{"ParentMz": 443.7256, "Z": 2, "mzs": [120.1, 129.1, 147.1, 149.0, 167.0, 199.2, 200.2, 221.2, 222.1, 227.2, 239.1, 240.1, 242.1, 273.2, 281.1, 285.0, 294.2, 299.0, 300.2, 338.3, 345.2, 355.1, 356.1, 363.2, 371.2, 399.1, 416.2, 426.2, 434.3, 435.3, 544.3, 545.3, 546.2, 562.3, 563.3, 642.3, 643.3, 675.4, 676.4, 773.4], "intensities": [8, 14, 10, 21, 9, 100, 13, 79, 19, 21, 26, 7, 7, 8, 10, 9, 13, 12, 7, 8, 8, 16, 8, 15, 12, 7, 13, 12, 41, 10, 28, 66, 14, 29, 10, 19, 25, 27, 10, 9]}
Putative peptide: LLQAS(+79.97)FK (prob. 99%)
Modifications: phosphorylation on S5
Elemental formula: C38H64N9O13P
Theoretical neutral mass: 885.4361 Da
Precursor mass error: +0.6 ppm
Observed mass: 885.437 Da
Peak annotations:
mz,ion
147.1,y1
294.2,y2
773.4,y6
227.2,b2
426.2,b4
129.1,y1-18
363.2,y3-98
434.3,y4-98
562.3,y5-98
643.3,y5-17
675.4,y6-98
199.2,a2
338.3,b3-17 or y6-98^2
642.3,y5-18 or b6-98
120.1,immonium F
435.3,y4-98+i
563.3,y5-98+i
676.4,y6-98+i

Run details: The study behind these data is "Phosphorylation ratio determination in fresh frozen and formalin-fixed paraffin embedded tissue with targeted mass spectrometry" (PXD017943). Organism(s): Homo sapiens. The sample: material: fresh frozen brain tissue; clinical group: normal brain. Recorded on Orbitrap Fusion Lumos. Expect fragment mass errors of up to 0.5 m/z.